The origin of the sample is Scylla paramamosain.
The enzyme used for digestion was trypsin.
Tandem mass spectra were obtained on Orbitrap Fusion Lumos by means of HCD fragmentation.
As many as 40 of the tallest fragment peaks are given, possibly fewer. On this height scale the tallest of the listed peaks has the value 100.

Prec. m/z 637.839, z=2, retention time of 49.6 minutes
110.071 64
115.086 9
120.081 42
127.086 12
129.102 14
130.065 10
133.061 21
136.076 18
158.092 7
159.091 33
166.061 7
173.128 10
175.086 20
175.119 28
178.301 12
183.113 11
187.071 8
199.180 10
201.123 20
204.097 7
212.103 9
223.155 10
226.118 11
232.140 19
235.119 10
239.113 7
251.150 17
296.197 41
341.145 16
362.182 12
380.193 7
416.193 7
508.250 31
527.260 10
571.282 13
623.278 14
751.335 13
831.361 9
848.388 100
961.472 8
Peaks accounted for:
848.388 y7
120.081 immonium F
296.197 b3-H2O
508.250 y4
175.119 y1
201.123 b2
232.140 y2
341.145 int. PQD
623.278 y5
751.335 y6
226.118 int. PQ
183.113 b2-H2O
173.128 a2
831.361 y7-NH3
961.472 y8
187.071 int. EG
158.092 y1-NH3
Proposed peptides:
1. LSLIPQDFEGR (very strong)
Molecular formula: C57H91N15O18 | Calculated monoisotopic mass: 1273.6667 Da | Backbone bonds with an ion: 8 of 10 | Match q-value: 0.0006 | Source protein: Vacuolar protein sorting-associated protein 28 homolog (O3P69_019341, A0AAW0SWB7) | Position in protein: 947-957 | Measured neutral mass: 1273.663 Da | Stretches of unproven order: L1-S2, F8-E9